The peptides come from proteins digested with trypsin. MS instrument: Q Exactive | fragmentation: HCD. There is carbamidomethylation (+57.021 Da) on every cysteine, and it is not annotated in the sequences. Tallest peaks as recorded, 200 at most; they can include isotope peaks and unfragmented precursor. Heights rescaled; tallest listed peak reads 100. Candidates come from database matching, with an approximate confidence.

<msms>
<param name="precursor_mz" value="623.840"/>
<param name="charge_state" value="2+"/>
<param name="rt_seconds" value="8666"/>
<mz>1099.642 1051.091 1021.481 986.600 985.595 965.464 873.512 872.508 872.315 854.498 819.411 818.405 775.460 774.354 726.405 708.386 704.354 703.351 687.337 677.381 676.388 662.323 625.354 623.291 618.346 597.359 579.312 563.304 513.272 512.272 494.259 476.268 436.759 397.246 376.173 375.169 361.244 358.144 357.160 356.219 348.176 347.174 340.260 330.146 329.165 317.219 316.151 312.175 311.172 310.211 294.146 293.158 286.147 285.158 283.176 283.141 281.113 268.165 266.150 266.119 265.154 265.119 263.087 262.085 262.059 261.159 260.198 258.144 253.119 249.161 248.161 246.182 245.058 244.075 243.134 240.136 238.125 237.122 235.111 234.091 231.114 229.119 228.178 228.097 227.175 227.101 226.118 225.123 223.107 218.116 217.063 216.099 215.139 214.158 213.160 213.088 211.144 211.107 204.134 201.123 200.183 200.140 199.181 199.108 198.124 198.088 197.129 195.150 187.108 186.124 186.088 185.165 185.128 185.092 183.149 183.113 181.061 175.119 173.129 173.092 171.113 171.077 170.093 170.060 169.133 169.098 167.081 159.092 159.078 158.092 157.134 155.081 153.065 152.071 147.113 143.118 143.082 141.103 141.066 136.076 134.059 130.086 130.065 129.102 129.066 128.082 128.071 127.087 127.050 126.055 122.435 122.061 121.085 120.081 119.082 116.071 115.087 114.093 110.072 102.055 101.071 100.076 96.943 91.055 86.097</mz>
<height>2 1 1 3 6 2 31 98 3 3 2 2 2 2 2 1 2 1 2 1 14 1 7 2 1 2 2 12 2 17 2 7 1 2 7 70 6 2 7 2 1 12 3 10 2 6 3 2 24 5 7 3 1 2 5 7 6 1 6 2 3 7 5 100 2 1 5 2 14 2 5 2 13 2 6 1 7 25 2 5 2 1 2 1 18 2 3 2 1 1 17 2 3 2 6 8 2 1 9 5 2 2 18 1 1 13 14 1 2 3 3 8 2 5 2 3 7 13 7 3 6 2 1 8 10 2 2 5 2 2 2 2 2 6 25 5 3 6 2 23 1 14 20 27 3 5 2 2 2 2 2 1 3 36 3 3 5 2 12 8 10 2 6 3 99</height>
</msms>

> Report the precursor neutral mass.
Result 1245.665 Da; calc: (m/z − 1.00728) × 2.

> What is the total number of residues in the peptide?
Length: 11 residues.

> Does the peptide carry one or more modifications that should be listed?
Yes (oxidation on M1).

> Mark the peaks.
147.113 -> y1, 248.161 -> y2, 361.244 -> y3, 476.268 -> y4, 563.304 -> y5, 676.388 -> y6, 775.460 -> y7, 872.508 -> y8, 436.759 -> y8++, 985.595 -> y9, 1099.642 -> y10, 262.085 -> b2, 375.169 -> b3, 129.102 -> y1-H2O, 130.086 -> y1-NH3, 854.498 -> y8-H2O, 198.088 -> b2-CH4SO, 244.075 -> b2-H2O, 245.058 -> b2-NH3, 311.172 -> b3-CH4SO, 357.160 -> b3-H2O, 358.144 -> b3-NH3, 234.091 -> a2, 347.174 -> a3, 169.133 -> internal PV-CO, 173.129 -> internal LS-CO, 183.113 -> internal LS-H2O, 183.149 -> internal IP-CO, 185.165 -> internal VL-CO, 197.129 -> internal PV, 201.123 -> internal LS, 211.144 -> internal IP, 213.160 -> internal VL, 215.139 -> internal LT, 229.119 -> internal DL, 310.211 -> internal IPV, 316.151 -> internal LSD, 397.246 -> internal PVLS, 512.272 -> internal PVLSD, 625.354 -> internal PVLSDL, 86.097 -> L/I immonium, 263.087 -> b2 isotope, 312.175 -> b3-CH4SO isotope, 348.176 -> a3 isotope, 376.173 -> b3 isotope, 513.272 -> internal PVLSD isotope, 873.512 -> y8 isotope, 986.600 -> y9 isotope

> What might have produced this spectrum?
M[+15.9949]NIPVLSDLTK (secure, 99%)

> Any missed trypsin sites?
There are none.

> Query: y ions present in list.
y1, y2, y3, y4, y5, y6, y7, y8, y9 and y10.

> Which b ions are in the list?
b2 and b3.

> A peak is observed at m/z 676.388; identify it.
m/z 676.388 is assigned as y6, that is, the last 6 residues (LSDLTK), charge 1+.